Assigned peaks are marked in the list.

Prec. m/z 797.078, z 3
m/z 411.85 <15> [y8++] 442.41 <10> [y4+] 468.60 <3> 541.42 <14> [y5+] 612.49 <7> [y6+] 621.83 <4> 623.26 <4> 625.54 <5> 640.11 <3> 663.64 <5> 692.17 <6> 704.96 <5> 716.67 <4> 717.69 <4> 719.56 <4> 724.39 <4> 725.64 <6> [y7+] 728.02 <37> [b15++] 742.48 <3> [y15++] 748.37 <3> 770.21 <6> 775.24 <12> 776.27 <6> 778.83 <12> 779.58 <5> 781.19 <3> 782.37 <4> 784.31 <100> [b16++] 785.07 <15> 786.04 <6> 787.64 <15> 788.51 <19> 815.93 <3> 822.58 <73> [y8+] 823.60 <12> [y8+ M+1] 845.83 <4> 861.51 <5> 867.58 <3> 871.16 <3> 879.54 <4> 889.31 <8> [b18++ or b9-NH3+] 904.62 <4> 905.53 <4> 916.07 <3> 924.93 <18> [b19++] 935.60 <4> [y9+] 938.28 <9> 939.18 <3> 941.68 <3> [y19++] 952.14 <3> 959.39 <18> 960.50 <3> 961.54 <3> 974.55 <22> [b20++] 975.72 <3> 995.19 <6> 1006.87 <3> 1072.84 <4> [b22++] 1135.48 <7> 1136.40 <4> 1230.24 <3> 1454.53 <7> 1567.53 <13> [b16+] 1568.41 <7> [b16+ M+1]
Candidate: TGGYEVGNQGEGSFAIPLAVPVAR 0.90
Mods: none | Matched intensity: 57% | Cleavages seen: 9 of 23 | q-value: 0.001 | Observed mass: 2388.212 Da | Residues whose order the peaks leave open: T1-E5, V6-Q9, G10-A15, P21-V22, A23-R24

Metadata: Organisms in this study: Bathymodiolus thermophilus and Bathymodiolus azoricus. Recorded for this sample: material: gill tissue. The peptides result from digestion with trypsin. Fragment masses are of low resolution, good to about 0.5 m/z.